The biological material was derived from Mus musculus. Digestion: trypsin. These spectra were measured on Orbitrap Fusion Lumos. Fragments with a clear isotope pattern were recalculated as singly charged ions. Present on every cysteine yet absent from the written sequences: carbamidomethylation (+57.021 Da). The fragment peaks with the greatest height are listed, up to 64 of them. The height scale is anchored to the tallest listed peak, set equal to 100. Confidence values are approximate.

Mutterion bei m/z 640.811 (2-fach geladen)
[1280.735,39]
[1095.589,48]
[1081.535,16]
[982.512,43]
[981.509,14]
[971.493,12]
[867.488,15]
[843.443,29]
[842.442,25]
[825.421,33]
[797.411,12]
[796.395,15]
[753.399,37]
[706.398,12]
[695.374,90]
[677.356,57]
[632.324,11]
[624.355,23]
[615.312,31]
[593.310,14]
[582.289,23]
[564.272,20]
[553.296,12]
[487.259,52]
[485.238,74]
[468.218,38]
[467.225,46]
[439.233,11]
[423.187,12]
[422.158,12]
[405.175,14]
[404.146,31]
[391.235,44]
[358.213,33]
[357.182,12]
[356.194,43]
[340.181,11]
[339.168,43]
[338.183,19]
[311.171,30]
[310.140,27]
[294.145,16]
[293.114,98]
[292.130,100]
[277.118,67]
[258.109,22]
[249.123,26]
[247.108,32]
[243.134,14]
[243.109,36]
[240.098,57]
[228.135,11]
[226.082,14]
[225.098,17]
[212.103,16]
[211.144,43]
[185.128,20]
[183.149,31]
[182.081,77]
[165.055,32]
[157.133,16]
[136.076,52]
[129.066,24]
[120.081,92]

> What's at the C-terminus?
Tyrosine, i.e. Y.

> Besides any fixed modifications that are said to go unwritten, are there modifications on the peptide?
None.

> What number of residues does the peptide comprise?
Length: 10 residues.

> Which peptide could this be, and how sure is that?
QNLEPLFEQY [almost certain, 99%]

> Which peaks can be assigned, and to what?
Imm-F 120.081
Imm-Y 136.076
y1 182.081
int. PL-CO 183.149
int. PL 211.144
b2-H2O 225.098
b2-NH3 226.082
int. NL 228.135
int. EQ-H2O 240.098
b2 243.109
int. LE 243.134
int. FE-CO 249.123
int. EQ 258.109
int. FE 277.118
y2-H2O 292.130
y2-NH3 293.114
y2 310.140
b3-H2O 338.183
b3-NH3 339.168
b3 356.194
int. PLF 358.213
int. FEQ 405.175
y3-NH3 422.158
b4-H2O 467.225
b4 485.238
int. EPLF 487.259
b5 582.289
int. PLFEQ 615.312
b6-H2O 677.356
b6 695.374
y6 796.395
b7-NH3 825.421
b7 842.442
b8 971.493
b9-H2O 1081.535